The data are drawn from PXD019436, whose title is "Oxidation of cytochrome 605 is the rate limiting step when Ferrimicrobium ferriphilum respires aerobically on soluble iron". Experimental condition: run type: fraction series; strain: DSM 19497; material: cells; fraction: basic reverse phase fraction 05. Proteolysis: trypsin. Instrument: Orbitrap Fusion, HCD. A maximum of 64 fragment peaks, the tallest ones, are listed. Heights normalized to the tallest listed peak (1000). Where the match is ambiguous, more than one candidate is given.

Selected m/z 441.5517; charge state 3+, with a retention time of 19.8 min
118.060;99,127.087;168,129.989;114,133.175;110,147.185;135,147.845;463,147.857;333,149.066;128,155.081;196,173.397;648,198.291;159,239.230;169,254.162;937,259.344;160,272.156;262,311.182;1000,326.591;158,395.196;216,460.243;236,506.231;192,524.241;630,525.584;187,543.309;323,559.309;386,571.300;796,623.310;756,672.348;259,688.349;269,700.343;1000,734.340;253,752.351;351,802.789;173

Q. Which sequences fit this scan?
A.
#1 RPGPYEVEM[Oxidation]TK 99%

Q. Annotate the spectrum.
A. 395.196 y3 +M[Oxidation]TK, 524.241 y4 +E, 623.310 y5 +V, 752.351 y6 +E, 254.162 b2 +RP, 311.182 b3 +G, 571.300 b5 +PY, 700.343 b6 +E, 460.243 y4-CH4SO, 506.231 y4-H2O, 559.309 y5-CH4SO, 688.349 y6-CH4SO, 734.340 y6-H2O, 543.309 a5, 672.348 a6, 127.087 internal PG-CO, 155.081 internal PG

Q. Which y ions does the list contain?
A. y3, y4, y5 and y6.